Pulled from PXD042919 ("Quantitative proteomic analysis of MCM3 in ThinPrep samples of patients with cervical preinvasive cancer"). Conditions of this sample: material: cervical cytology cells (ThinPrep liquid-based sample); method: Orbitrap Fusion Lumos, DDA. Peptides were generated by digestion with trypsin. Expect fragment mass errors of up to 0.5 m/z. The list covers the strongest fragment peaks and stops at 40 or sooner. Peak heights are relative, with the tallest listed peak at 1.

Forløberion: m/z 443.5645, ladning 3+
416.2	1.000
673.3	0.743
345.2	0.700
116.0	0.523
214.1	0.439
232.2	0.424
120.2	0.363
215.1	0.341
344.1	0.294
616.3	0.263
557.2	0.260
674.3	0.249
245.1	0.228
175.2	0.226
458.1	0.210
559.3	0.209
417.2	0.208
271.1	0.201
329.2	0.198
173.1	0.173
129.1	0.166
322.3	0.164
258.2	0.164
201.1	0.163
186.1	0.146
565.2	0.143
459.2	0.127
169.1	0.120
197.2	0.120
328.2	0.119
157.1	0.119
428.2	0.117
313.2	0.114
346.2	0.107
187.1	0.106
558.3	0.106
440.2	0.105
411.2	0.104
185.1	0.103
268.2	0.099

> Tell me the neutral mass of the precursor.
1327.672 Da, which is the difference m/z − 1.00728 multiplied by 3.

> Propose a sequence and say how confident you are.
VNVDEVGGE(+14.02)ALGR (prob. 90%)

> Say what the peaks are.
175.2 y1; 232.2 y2; 345.2 y3; 173.1 y3^2; 416.2 y4; 559.3 y5; 616.3 y6; 673.3 y7; 214.1 b2; 313.2 b3; 428.2 b4; 557.2 b5; 411.2 b4-NH3; 186.1 a2; 157.1 y1-H2O or b3^2; 328.2 y3-NH3 or y7-H2O^2; 417.2 y4 isotope; 674.3 y7 isotope

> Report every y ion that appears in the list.
y1, y2, y3, y4, y5, y6 and y7.